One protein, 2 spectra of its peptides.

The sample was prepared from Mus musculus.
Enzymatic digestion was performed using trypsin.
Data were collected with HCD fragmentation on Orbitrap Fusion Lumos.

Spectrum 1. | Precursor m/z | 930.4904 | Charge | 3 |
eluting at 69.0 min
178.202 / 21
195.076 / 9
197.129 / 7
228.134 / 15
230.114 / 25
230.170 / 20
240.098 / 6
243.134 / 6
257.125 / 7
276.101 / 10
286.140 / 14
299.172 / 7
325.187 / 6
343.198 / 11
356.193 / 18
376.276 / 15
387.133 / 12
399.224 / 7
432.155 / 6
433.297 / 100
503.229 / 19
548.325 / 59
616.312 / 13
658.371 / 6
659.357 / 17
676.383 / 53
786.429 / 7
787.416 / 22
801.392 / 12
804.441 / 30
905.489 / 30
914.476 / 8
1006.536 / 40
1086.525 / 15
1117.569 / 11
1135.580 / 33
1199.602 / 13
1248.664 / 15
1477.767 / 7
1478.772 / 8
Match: VQQM[+15.9949]IGQIDGLITQLETTQQDGK[+229.1629]
Est. probability: 0.99
Not ruled out: nothing close
Assigned peaks: 376.276 [y_1+] | 433.297 [y_2+] | 548.325 [y_3+] | 676.383 [y_4+] | 804.441 [y_5+] | 905.489 [y_6+] | 1006.536 [y_7+] | 1135.580 [y_8+] | 1248.664 [y_9+] | 1477.767 [y_11+] | 228.134 [b_2+] | 356.193 [b_3+] | 503.229 [b_4+] | 616.312 [b_5+] | 801.392 [b_7+] | 914.476 [b_8+] | 1086.525 [b_10+] | 1199.602 [b_11+] | 658.371 [y_4-H2O+] | 659.357 [y_4-NH3+] | 786.429 [y_5-H2O+] | 787.416 [y_5-NH3+] | 1117.569 [y_8-H2O+] | 230.114 [int TQ] | 243.134 [int LE] | 257.125 [int QQ] | 276.101 [int QM[+15.9949]] | 286.140 [int IDG] | 299.172 [int IGQ] | 325.187 [int ITQ-H2O] | 343.198 [int ITQ] | 399.224 [int IDGL] | 230.170 [intact tag] | 1478.772 [y_11+ isotope]

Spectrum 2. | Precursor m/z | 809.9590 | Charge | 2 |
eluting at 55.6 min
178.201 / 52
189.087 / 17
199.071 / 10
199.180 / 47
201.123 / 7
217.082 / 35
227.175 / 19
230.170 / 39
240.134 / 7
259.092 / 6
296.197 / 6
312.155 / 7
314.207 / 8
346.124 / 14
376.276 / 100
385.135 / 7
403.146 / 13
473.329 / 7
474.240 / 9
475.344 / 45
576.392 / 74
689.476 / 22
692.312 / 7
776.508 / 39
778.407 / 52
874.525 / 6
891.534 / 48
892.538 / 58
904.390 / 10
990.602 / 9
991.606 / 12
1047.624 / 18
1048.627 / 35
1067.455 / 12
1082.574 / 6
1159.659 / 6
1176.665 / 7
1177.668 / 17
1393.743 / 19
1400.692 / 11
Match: LISEEGVDSLTVK[+229.1629]
Est. probability: 0.99
Not ruled out: nothing close
Assigned peaks: 376.276 [y_1+] | 475.344 [y_2+] | 576.392 [y_3+] | 689.476 [y_4+] | 776.508 [y_5+] | 891.534 [y_6+] | 990.602 [y_7+] | 1047.624 [y_8+] | 1176.665 [y_9+] | 227.175 [b_2+] | 314.207 [b_3+] | 296.197 [b_3-H2O+] | 199.180 [a_2+] | 189.087 [int SE-CO] | 199.071 [int SE-H2O] | 201.123 [int IS] | 217.082 [int SE] | 259.092 [int EE] | 346.124 [int SEE] | 403.146 [int SEEG] | 230.170 [intact tag]

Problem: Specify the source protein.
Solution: Mitochondrial proton/calcium exchanger protein (Letm1, Q9Z2I0).

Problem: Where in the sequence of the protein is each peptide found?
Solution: LISEEGVDSLTVK (360-372), VQQMIGQIDGLITQLETTQQDGK (611-633).

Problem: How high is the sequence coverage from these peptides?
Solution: 36 out of 738 residues (5%).